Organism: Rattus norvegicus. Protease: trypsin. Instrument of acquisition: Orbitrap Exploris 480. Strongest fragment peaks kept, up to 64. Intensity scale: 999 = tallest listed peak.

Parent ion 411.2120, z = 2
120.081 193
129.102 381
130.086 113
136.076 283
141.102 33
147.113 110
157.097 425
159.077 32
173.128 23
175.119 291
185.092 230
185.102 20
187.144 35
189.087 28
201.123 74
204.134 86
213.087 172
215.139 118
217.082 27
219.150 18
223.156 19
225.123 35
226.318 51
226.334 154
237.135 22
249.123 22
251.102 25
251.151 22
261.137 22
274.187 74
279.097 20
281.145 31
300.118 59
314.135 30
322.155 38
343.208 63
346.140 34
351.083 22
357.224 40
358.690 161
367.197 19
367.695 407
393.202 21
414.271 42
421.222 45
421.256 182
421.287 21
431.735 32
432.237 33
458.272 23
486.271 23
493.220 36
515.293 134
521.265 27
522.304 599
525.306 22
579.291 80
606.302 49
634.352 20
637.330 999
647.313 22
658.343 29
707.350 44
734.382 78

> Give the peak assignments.
- imm(F), 120.081
- a2, 157.097
- y1, 175.119
- b2, 185.092
- DT-CO internal, 189.087
- PD internal, 213.087
- DT internal, 217.082
- TF internal, 249.123
- y2, 274.187
- b3, 300.118
- PDT internal, 314.135
- y6-H2O 2+, 358.690
- y6 2+, 367.695
- y3, 421.256
- y4, 522.304
- y5, 637.330
- y6, 734.382

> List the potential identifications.
SPDTFVR - 99%